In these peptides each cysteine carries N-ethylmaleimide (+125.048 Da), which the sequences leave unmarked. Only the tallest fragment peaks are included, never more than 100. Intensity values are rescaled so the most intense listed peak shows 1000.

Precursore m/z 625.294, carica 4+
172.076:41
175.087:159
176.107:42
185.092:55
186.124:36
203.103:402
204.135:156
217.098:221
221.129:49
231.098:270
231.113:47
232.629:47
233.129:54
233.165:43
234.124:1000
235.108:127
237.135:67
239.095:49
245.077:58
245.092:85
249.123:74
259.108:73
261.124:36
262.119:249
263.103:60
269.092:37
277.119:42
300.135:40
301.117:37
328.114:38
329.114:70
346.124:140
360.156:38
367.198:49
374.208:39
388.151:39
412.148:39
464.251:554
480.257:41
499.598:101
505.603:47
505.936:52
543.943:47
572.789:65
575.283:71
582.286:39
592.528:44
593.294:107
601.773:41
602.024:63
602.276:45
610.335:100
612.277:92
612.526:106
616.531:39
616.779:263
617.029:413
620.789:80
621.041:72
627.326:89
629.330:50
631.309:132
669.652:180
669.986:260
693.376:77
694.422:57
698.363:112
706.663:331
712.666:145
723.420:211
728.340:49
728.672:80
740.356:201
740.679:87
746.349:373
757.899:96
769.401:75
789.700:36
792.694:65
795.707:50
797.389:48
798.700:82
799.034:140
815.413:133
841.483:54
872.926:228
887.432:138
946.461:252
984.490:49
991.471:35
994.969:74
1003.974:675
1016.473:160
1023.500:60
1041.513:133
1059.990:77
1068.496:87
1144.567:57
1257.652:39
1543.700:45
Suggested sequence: NFTEDFDDEKLKEFFEPYGK
Confidence: very strong
Other contenders: nothing close
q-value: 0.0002
Source protein: Polyadenylate-binding protein (pAbp, P21187)
Organism: Drosophila melanogaster
Fragment annotation:
186.12  y2-H2O
203.10  internal TE-CO
204.14  y2
221.13  internal FT-CO
231.10  internal TE
231.11  internal FT-H2O
232.63  y4++
233.13  internal PY-CO
234.12  a2
235.11  internal DF-CO
245.08  internal ED
245.09  b2-NH3
249.12  internal FT
259.11  internal EF-H2O
261.12  internal PY
262.12  b2
263.10  internal DF
277.12  internal EF
328.11  internal TED-H2O
346.12  internal TED
367.20  y3
464.25  y4
505.60  y12+++
505.94  y12+++ isotope
543.94  y13+++
572.79  y9++
575.28  y5-H2O
582.29  y14+++
593.29  y5
620.79  prec-H2O++++
621.04  prec-NH3++++
629.33  y10++
631.31  y15+++
669.65  y16+++
669.99  y16+++ isotope
693.38  y11++
712.67  y17+++
740.36  y6
746.35  y18+++
757.90  y12++
815.41  y13++
872.93  y14++
887.43  y7
946.46  y15++
994.97  y16-H2O++
1003.97  y16++
1016.47  y8
1059.99  y17-NH3++
1068.50  y17++
1144.57  y9
1257.65  y10

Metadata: Organism of origin: Drosophila melanogaster. The sample: strain: S2R+; material: cells; silac mix: Hakai knockdown (heavy) vs lacZ control knockdown (light), forward. Digestion protease: trypsin. Note that the data were acquired on Q Exactive Plus with HCD fragmentation.